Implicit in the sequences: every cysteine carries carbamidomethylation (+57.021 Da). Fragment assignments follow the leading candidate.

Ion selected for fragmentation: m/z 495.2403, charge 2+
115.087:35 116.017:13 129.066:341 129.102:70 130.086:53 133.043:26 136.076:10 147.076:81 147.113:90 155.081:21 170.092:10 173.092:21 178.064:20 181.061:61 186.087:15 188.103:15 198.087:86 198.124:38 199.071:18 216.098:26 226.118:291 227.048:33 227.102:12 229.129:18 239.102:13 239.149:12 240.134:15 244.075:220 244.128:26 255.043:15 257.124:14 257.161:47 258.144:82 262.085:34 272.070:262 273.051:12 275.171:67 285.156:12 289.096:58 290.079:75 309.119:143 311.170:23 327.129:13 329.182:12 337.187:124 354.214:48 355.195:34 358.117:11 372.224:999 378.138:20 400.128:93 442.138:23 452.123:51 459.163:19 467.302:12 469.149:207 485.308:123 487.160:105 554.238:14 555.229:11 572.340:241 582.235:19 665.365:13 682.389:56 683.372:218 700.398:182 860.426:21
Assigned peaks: y1 = 147.113; y2 = 275.171; y3 = 372.224; y4 = 485.308; y5 = 572.340; y6 = 700.398; y7 = 860.426; b2 = 290.079; y1-H2O = 129.102; y1-NH3 = 130.086; y2-H2O = 257.161; y2-NH3 = 258.144; y3-H2O = 354.214; y3-NH3 = 355.195; y6-H2O = 682.389; y6-NH3 = 683.372; b2-H2O = 272.070; b3-H2O = 400.128; b4-H2O = 487.160; a2 = 262.085; int QS-CO = 188.103; int QS-H2O = 198.087; int PQ-CO = 198.124; int QS = 216.098; int PQ = 226.118; int CQ = 289.096; int QSL-H2O = 311.170; int QSL = 329.182; Imm-C(cam) = 133.043
Interpretation: ECQSLPQK (prob. 0.99)
Modifications: only the fixed ones; Theoretical neutral mass: 988.4648 Da; Mass error: +1.3 ppm; Matched intensity: 67%; Protein: Uncharacterized protein C15orf39 (C15orf39, Q6ZRI6); Residues: 482-489; Organism: Homo sapiens; Measured neutral mass: 988.466 Da

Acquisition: Taxon: Homo sapiens. Sample conditions: strain: HEK293T; material: cells; method: Q Exactive, data-dependent MS/MS. Proteolysis was carried out with trypsin. The fragmentation method was HCD.